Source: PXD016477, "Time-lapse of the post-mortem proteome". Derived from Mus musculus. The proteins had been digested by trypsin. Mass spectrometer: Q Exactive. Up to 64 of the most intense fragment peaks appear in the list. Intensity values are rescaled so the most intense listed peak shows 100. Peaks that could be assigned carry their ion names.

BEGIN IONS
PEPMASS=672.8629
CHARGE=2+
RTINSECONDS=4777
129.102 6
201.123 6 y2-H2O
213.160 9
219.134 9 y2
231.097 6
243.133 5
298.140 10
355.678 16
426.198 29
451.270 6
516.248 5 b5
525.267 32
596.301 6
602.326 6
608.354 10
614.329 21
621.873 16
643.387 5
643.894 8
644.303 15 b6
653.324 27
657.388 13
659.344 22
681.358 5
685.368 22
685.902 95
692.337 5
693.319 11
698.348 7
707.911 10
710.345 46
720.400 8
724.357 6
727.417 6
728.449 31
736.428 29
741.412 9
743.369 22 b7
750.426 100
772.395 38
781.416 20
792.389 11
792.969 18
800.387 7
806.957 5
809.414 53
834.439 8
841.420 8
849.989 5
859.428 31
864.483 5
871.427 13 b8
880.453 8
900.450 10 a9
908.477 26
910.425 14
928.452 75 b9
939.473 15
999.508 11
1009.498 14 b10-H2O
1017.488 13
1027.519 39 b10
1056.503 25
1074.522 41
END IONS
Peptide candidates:
#1 FAPAEQVQGVVVT | very high, 99%
PTMs: none | Formula: C61H97N15O19 | Mass error: +2.0 ppm | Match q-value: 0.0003 | Protein's organism: Mus musculus | Observed mass: 1343.711 Da